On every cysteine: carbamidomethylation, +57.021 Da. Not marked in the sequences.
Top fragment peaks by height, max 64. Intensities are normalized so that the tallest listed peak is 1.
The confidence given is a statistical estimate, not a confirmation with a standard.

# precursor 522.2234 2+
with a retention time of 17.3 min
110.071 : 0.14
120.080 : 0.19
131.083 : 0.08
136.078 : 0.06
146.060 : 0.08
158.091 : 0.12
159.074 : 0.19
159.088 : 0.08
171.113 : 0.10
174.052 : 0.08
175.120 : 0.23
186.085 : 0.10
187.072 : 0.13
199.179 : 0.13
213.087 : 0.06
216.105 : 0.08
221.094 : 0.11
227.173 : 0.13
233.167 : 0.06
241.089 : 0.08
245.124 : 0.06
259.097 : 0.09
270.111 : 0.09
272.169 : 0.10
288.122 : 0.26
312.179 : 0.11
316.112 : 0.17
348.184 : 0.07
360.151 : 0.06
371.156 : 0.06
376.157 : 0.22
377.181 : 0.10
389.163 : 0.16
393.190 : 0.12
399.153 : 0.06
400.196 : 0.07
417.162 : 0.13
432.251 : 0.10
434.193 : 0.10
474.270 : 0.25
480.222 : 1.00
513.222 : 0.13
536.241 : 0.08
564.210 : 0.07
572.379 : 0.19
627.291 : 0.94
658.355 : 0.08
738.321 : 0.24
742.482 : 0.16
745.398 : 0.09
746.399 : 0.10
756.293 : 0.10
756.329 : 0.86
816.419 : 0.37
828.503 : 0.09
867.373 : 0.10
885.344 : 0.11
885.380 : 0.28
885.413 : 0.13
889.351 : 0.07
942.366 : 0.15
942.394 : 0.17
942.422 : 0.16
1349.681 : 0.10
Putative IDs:
- TGEEFSW(diox)R (good, 90%)
Elemental formula: C45H62N12O17 | Precursor mass error: -3.2 ppm | Explained intensity: 58% | Measured neutral mass: 1042.432 Da | Order not shown by the fragments: none
Ions assigned:
110.071 : 0.14 [none]
120.080 : 0.19 [Imm-F]
131.083 : 0.08 [a2]
136.078 : 0.06 [none]
146.060 : 0.08 [none]
158.091 : 0.12 [y1-NH3]
159.074 : 0.19 [b2]
159.088 : 0.08 [none]
171.113 : 0.10 [none]
174.052 : 0.08 [none]
175.120 : 0.23 [y1]
186.085 : 0.10 [none]
187.072 : 0.13 [int(GE)]
199.179 : 0.13 [none]
213.087 : 0.06 [none]
216.105 : 0.08 [none]
221.094 : 0.11 [none]
227.173 : 0.13 [none]
233.167 : 0.06 [none]
241.089 : 0.08 [none]
245.124 : 0.06 [none]
259.097 : 0.09 [int(EE)]
270.111 : 0.09 [b3-H2O]
272.169 : 0.10 [none]
288.122 : 0.26 [b3]
312.179 : 0.11 [none]
316.112 : 0.17 [int(GEE)]
348.184 : 0.07 [none]
360.151 : 0.06 [none]
371.156 : 0.06 [none]
376.157 : 0.22 [y2-NH3]
377.181 : 0.10 [none]
389.163 : 0.16 [a4]
393.190 : 0.12 [y2]
399.153 : 0.06 [b4-H2O]
400.196 : 0.07 [none]
417.162 : 0.13 [b4]
432.251 : 0.10 [none]
434.193 : 0.10 [y6-H2O 2+]
474.270 : 0.25 [none]
480.222 : 1.00 [y3]
513.222 : 0.13 [p-H2O 2+]
536.241 : 0.08 [none]
564.210 : 0.07 [none]
572.379 : 0.19 [none]
627.291 : 0.94 [y4]
658.355 : 0.08 [none]
738.321 : 0.24 [y5-H2O]
742.482 : 0.16 [none]
745.398 : 0.09 [none]
746.399 : 0.10 [none]
756.293 : 0.10 [none]
756.329 : 0.86 [y5]
816.419 : 0.37 [none]
828.503 : 0.09 [none]
867.373 : 0.10 [y6-H2O]
885.344 : 0.11 [none]
885.380 : 0.28 [y6]
885.413 : 0.13 [none]
889.351 : 0.07 [none]
942.366 : 0.15 [none]
942.394 : 0.17 [y7]
942.422 : 0.16 [none]
1349.681 : 0.10 [none]

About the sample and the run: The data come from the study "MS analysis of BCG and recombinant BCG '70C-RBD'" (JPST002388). Recorded for this sample: organism: Mycobacterium bovis BCG; medium: Sauton medium; extract: SDS-PAGE gel band, in-gel trypsin digest. The protease used was trypsin. The instrument in this experiment was TripleTOF 5600.